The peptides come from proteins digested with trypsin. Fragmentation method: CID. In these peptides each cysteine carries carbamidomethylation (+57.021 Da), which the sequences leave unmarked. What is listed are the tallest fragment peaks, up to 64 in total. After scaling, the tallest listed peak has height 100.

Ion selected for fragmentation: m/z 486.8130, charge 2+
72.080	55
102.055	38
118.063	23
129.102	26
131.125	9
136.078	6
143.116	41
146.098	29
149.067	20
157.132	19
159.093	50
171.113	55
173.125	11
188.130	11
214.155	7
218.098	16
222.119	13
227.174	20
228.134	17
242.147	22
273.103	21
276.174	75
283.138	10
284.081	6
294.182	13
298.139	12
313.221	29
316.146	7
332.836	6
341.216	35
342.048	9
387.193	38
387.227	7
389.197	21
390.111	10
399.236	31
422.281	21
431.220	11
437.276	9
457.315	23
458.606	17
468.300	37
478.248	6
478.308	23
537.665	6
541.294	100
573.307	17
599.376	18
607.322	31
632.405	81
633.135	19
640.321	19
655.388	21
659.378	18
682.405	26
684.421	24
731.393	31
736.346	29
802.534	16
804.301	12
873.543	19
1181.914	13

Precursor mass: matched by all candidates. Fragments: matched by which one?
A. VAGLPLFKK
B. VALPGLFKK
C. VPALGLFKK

Select A (VAGLPLFKK). b and y ions matched in the spectrum: 8 for A, 5 for B and 3 for C.

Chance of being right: 0.95
Assigned peaks: 632.405 y5, 72.080 immonium V, 171.113 b2, 143.116 a2, 341.216 b4, 313.221 a4, 129.102 y1-H2O, 478.308 prec-NH3^2+, 242.147 internal AGL, 422.281 y3, 873.543 y8, 228.134 b3, 802.534 y7, 437.276 y8^2+